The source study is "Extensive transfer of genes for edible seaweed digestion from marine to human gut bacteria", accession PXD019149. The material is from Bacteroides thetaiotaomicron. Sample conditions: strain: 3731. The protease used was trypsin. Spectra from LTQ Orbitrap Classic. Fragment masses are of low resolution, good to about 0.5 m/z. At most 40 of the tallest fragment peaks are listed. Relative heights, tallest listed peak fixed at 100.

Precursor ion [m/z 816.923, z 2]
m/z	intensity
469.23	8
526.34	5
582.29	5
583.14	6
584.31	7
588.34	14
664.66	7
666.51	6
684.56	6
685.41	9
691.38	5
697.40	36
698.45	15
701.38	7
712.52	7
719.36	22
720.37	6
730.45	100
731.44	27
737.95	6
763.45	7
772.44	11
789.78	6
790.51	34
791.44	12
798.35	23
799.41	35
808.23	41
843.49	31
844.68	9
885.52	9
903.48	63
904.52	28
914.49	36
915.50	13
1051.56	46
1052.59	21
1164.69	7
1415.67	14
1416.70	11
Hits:
1) ASFYIHAIPQTADAK - 0.99
Modifications: none
Formula: C75H113N19O22
Bonds covered: 8 of 14
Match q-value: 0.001
Residues whose order the peaks leave open: A1-S2, P9-D13, A14-K15
Annotated peaks: 730.45 -> y7; 903.48 -> b8; 1051.56 -> y10; 808.23 -> precursor-H2O++; 914.49 -> y9; 790.51 -> b7; 843.49 -> y8; 904.52 -> b8 isotope; 731.44 -> y7 isotope; 719.36 -> b6; 1052.59 -> y10 isotope; 1415.67 -> b13; 915.50 -> y9 isotope; 791.44 -> b7 isotope; 772.44 -> b7-H2O or y14-H2O++; 1416.70 -> b13 isotope; 885.52 -> b8-H2O; 844.68 -> y8 isotope; 469.23 -> b4; 701.38 -> b6-H2O; 1164.69 -> y11; 664.66 -> y12++; 737.95 -> y13++; 720.37 -> b6 isotope; 691.38 -> a6; 526.34 -> y10++; 582.29 -> b5